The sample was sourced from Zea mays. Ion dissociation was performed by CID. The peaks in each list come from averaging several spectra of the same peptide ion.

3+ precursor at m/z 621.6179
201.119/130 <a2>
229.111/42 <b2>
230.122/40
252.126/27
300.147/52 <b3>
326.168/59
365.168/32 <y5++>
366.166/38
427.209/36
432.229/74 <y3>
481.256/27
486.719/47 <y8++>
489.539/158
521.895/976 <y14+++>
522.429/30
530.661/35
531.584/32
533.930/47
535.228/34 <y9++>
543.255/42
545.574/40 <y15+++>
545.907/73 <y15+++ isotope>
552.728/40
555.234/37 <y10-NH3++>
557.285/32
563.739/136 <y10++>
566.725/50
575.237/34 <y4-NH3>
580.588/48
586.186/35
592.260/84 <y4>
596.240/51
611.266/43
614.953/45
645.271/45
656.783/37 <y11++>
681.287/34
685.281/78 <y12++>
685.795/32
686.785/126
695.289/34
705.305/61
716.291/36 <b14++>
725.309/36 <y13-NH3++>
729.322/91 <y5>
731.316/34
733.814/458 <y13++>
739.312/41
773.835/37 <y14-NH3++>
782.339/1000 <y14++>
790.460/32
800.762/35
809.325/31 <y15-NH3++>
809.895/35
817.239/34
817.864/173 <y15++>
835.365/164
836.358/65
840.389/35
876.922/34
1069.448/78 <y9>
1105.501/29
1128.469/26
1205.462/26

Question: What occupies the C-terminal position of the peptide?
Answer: Arginine, i.e. R.

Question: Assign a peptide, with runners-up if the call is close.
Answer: DLAPPGWGPGADHC[Carbamidomethyl]AWR (prob. 0.99)